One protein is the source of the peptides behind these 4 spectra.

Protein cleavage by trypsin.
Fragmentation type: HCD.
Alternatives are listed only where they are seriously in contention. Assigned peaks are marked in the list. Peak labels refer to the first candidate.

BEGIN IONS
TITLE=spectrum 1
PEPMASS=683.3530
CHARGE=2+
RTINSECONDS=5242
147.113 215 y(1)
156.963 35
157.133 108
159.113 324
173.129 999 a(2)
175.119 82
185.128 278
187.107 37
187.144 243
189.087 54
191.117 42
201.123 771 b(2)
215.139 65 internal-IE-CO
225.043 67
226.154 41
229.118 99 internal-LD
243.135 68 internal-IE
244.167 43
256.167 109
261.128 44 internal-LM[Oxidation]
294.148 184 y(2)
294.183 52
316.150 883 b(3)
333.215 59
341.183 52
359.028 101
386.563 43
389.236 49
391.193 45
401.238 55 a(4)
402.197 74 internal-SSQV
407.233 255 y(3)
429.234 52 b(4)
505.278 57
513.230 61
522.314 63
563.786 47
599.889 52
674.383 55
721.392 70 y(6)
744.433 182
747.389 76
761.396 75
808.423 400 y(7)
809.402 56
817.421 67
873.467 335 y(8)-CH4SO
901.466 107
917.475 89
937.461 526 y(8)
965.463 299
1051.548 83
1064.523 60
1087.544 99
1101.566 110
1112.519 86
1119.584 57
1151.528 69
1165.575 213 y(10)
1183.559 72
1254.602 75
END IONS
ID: SLDIESSQVLM[Oxidation]K
How sure: near certain
Looks chimeric with: LAAFGM[Oxidation]SGEVIEK [z=2] - 185.128 is b(2); 256.167 is b(3); 389.236 is y(3); 965.463 is y(9); 1183.559 is y(11); 1254.602 is y(12)

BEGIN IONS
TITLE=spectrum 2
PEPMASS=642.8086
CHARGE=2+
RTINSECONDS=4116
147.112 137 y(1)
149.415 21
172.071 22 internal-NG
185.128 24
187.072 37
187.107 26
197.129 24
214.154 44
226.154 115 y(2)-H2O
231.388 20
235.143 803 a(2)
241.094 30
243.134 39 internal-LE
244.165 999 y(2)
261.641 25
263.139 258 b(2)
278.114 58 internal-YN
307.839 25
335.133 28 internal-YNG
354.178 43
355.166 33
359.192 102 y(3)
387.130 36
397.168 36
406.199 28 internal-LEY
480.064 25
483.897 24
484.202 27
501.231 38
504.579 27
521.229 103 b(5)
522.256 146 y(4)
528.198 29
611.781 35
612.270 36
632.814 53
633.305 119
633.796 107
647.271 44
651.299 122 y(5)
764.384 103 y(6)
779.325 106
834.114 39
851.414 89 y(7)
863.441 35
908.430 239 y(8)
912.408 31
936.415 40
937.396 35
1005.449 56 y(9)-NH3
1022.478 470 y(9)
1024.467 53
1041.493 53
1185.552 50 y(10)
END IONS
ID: VYNGSLEYDPK
How sure: near certain

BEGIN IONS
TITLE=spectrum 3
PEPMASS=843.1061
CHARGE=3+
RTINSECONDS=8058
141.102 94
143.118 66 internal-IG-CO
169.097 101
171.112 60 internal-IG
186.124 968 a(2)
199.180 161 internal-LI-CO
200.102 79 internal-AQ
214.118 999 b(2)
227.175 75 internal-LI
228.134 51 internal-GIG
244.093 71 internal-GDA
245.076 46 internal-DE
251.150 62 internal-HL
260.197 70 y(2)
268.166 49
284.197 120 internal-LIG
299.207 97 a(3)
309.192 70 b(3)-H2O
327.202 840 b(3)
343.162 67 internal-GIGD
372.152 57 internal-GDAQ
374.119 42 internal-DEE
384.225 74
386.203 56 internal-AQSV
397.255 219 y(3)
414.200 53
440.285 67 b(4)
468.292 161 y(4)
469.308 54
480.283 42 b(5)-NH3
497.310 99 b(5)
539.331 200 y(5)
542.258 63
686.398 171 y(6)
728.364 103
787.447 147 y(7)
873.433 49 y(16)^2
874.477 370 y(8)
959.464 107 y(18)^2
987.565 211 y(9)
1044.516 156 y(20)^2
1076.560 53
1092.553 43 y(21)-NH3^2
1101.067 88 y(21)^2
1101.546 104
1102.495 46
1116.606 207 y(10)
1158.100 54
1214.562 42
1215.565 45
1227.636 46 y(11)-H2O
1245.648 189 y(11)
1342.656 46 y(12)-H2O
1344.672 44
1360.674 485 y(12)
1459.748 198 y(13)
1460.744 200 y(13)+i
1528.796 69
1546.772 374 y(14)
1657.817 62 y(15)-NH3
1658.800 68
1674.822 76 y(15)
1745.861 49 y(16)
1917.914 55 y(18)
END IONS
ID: NVLIGIGDAQSVDEELSTFAAHLK
How sure: near certain

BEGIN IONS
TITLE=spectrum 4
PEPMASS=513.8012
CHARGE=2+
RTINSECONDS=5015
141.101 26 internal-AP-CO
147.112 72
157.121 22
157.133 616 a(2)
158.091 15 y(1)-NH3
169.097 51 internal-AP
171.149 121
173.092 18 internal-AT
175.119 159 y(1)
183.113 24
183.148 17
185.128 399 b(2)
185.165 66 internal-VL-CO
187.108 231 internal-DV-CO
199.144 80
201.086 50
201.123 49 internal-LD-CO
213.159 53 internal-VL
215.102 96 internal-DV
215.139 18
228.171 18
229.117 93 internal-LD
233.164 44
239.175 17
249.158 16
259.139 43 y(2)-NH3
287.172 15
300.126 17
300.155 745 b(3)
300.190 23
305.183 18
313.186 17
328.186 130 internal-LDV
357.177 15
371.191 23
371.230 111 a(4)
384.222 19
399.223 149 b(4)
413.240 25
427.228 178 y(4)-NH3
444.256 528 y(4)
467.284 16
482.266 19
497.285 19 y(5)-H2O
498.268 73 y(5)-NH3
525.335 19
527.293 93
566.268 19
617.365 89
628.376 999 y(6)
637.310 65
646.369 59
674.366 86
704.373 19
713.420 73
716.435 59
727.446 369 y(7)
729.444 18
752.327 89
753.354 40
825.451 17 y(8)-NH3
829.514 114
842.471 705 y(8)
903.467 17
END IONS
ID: ALDVLAPATR
How sure: near certain

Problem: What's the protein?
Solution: Endonuclease MutS2 (mutS2, A0A1Z3NA11, Bdellovibrio bacteriovorus).

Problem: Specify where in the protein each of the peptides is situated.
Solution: SLDIESSQVLMK (256-267), NVLIGIGDAQSVDEELSTFAAHLK (368-391), VYNGSLEYDPK (457-467), ALDVLAPATR (502-511).

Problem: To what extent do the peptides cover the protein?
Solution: Coverage = 57/776 residues = 7%.